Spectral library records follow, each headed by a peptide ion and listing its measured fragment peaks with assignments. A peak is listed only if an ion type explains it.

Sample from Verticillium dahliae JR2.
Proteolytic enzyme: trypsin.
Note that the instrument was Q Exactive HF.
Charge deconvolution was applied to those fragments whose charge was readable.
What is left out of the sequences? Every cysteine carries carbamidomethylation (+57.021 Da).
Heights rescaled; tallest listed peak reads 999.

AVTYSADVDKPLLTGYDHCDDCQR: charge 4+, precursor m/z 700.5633
201.122 60 int(VT)
211.145 87 int(PL)
223.106 44 int(YS-CO)
237.123 941 int(TY-CO)
244.130 129 int(DK)
251.102 78 int(YS)
254.150 105 b3-H2O
265.118 237 int(TY)
272.161 165 b3
274.103 237 int(SAD)
324.226 62 int(PLL)
330.129 49 int(DVD)
334.139 117 int(TYS-H2O)
352.147 103 int(TYS)
373.170 76 int(SADV)
437.166 72 int(YSAD)
463.209 259 y3
553.191 50 y8++
578.236 150 y4
693.260 111 y5
759.993 44 y19+++
843.367 150 y21+++
853.293 340 y6
877.041 109 y22+++
939.401 81 y15++
990.350 501 y7
1105.371 133 y8
1325.460 261 y10
1426.509 338 y11
1539.593 251 y12
1652.671 84 y13
1731.724 107 y14-H2O
1749.733 999 y14
1992.848 310 y16
2091.906 96 y17
2206.932 195 y18
2277.966 132 y19
2365.025 761 y20
2528.061 124 y21
Chance of being right: 99%

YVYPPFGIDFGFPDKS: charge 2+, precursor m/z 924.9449
136.076 370 immonium Y
213.087 56 int(PD)
233.128 109 int(YP-CO)
234.146 97 y2
235.144 430 a2
244.129 39 int(DK)
245.128 37 b2-H2O
261.123 78 int(YP)
263.139 372 b2
302.151 21 int(PFG)
341.181 321 int(PDK)
349.172 20 y3
360.194 18 int(VYP)
399.203 35 int(PPFG)
408.190 20 b3-H2O
415.233 24 int(PFGI)
426.201 23 b3
428.214 44 y4-H2O
446.224 296 y4
488.249 14 int(FPDK)
505.246 14 b4-H2O
512.290 91 int(PPFGI)
530.259 41 int(PFGID)
593.293 35 y5
627.314 158 int(PPFGID)
650.315 48 y6
797.384 118 y7
912.409 63 y8
1025.492 22 y9
1082.518 84 y10
1229.584 62 y11
1308.632 15 y12-H2O
1326.635 417 y12
1405.679 76 y13-H2O
1423.689 999 y13
1586.740 20 y14
Chance of being right: 99%

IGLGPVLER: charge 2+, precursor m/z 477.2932
70.066 468 immonium P
72.082 88 immonium V
84.045 16 immonium E-H2O
86.097 627 immonium L/I
143.118 61 a2
158.093 17 y1-NH3
171.113 115 b2
175.119 186 y1
254.149 71 int(GPV)
268.167 25 int(LGP)
304.159 16 y2
417.246 33 y3
468.289 18 parent-H2O++
783.473 999 y7
840.495 354 y8
Chance of being right: 95%

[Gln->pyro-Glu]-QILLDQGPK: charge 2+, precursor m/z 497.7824
70.066 50 immonium P
84.045 14 a1
84.082 36 immonium K-NH3
86.097 999 immonium L/I
101.071 14 immonium Q
129.103 52 y1-H2O
147.113 15 y1
155.082 12 int(GP)
197.128 192 a2
199.181 131 int(IL-CO)
225.124 30 b2
226.156 34 y2-H2O
227.175 30 int(IL)
244.165 121 y2
301.187 130 y3
338.206 94 b3
342.204 11 int(LLD)
411.238 56 y4-H2O
412.219 109 y4-NH3
429.246 181 y4
527.248 42 y5-NH3
544.272 527 y5
640.332 14 y6-NH3
657.356 392 y6
770.441 91 y7
Chance of being right: 99%

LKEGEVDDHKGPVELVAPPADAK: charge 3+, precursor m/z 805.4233
218.151 258 y2
242.187 197 b2
286.141 74 int(GEV)
333.177 44 y3
353.219 36 b3-H2O
371.229 172 b3
381.178 273 int(PPAD)
452.214 98 int(PPADA)
501.269 88 y5
580.309 95 y6-H2O
598.321 999 y6
669.356 477 y7
702.857 40 b13++
768.420 250 y8
771.388 48 b7
873.462 80 b16++
881.505 126 y9
886.419 72 b8
929.488 83 y18++
1010.549 100 y10
1134.571 36 b22++
1151.566 53 b10
1206.673 76 y12
1208.592 27 b11
1263.696 155 y13
1391.795 114 y14
1528.850 213 y15
1618.842 28 a15
1643.871 86 y16
1646.842 166 b15
1758.897 74 y17
1816.946 240 b17
2044.035 192 y20
2155.068 212 y21-H2O
2173.072 449 y21
2197.111 96 b21
2414.261 843 parent
Chance of being right: 99%